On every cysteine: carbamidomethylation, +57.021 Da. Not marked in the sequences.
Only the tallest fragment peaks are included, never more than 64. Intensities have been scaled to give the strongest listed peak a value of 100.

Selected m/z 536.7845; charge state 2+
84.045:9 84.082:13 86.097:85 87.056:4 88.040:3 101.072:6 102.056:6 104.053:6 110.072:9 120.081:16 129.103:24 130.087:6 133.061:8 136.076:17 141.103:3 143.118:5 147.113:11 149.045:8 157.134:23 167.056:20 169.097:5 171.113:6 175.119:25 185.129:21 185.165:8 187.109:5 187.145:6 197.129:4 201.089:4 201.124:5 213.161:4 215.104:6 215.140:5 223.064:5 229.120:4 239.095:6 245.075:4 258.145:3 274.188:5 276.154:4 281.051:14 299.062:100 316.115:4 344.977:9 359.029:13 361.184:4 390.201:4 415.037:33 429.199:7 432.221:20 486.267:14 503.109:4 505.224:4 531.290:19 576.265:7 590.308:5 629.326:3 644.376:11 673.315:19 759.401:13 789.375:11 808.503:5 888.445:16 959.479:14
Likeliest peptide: LAEDLVAADR - 99%
Molecular formula: C45H77N13O17 | Theoretical neutral mass: 1071.5560 Da | Share of listed intensity explained: 36% | Cleavages seen: 8 of 9 | From protein: Mediator of RNA polymerase II transcription subunit 4 (MED4, A0A8S8ZM94) | Residues: 32-41
Peak assignments:
84.045 9 Imm-E-H2O
84.082 13 ?
86.097 85 Imm-L/I
87.056 4 ?
88.040 3 Imm-D
101.072 6 ?
102.056 6 Imm-E
104.053 6 ?
110.072 9 ?
120.081 16 ?
129.103 24 ?
130.087 6 ?
133.061 8 ?
136.076 17 ?
141.103 3 ?
143.118 5 ?
147.113 11 ?
149.045 8 ?
157.134 23 a(2)+
167.056 20 ?
169.097 5 ?
171.113 6 ?
175.119 25 y(1)+
185.129 21 b(2)+
185.165 8 ?
187.109 5 ?
187.145 6 ?
197.129 4 ?
201.089 4 ?
201.124 5 ?
213.161 4 ?
215.104 6 ?
215.140 5 ?
223.064 5 ?
229.120 4 ?
239.095 6 ?
245.075 4 ?
258.145 3 ?
274.188 5 ?
276.154 4 ?
281.051 14 ?
299.062 100 ?
316.115 4 int. AED
344.977 9 ?
359.029 13 ?
361.184 4 y(3)+
390.201 4 ?
415.037 33 ?
429.199 7 b(4)+
432.221 20 y(4)+
486.267 14 ?
503.109 4 ?
505.224 4 ?
531.290 19 y(5)+
576.265 7 ?
590.308 5 ?
629.326 3 ?
644.376 11 y(6)+
673.315 19 ?
759.401 13 y(7)+
789.375 11 ?
808.503 5 ?
888.445 16 y(8)+
959.479 14 y(9)+

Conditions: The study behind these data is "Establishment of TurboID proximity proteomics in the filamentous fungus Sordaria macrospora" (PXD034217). Taxon: Sordaria macrospora. The study establishes TurboID-based proximity labeling (BioID) in the filamentous fungus Sordaria macrospora, using the STRIPAK complex interactor SCI1 as bait. Four biological replicates of a deletion strain complemented with SCI1-TurboID and four of a control strain expressing free TurboID were biotin-boosted, and biotinylated proteins were affinity-enriched and quantified label-free. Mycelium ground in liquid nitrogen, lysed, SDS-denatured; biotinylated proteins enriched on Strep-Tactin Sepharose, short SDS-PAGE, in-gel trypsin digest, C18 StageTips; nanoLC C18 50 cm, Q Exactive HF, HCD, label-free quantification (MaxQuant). Conditions of this sample: material: mycelium; medium: Sordaria Westergaard's medium with 50 nM biotin and 40 mg/L arginine; time: 4 days growth; treatment: biotin boost 10 µM, 30 min; extract: biotin affinity purification (Strep-Tactin). Digestion: trypsin. The mass spectrometer used for acquisition was Q Exactive HF. The software merged each recognised isotope cluster into one peak at charge 1.